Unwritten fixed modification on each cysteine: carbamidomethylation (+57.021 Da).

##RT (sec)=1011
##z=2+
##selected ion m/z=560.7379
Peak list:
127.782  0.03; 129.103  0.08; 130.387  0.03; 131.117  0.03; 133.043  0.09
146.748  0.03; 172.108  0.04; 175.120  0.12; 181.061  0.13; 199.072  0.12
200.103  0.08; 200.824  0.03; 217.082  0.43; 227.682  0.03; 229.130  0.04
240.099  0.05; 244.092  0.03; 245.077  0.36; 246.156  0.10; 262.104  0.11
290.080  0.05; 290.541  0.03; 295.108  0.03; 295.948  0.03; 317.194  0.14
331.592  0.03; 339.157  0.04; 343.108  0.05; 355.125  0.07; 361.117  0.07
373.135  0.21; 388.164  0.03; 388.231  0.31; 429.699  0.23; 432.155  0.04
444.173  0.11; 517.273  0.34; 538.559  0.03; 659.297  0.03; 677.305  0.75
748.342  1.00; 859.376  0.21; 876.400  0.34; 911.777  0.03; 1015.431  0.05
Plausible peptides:
  DEQACEAAAR (prob. 0.99)
PTMs: only the fixed ones | Monoisotopic mass: 1119.4615 Da | Precursor error: -0.2 ppm | Explained intensity: 85% | Bonds covered: 8 of 9 | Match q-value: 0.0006 | Order taken from the database: D1-E2
Peak labels: 748.342 y7 | 677.305 y6 | 217.082 a2 | 245.077 b2 | 517.273 y5 | 876.400 y8 | 388.231 y4 | 429.699 y8-H2O++ | 859.376 y8-NH3 | 373.135 b3 | 317.194 y3 | 175.120 y1 | 444.173 b4 | 246.156 y2 | 133.043 immonium C(cam) | 200.103 int QA | 361.117 int ACE | 355.125 b3-H2O | 343.108 int ACE-H2O | 290.080 int CE | 229.130 y2-NH3 | 172.108 int QA-CO | 432.155 int ACEA | 339.157 y6++ | 659.297 y6-H2O

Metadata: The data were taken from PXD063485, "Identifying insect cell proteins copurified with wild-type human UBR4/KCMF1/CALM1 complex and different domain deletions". Species: Trichoplusia ni. Recorded for this sample: strain: High Five cells; material: purified recombinant human UBR4/KCMF1/CALM1 complex with copurified insect proteins; extract: HisTrap affinity and size-exclusion purification. Proteins were digested with Asp-N. Instrument: Orbitrap Exploris 480, HCD.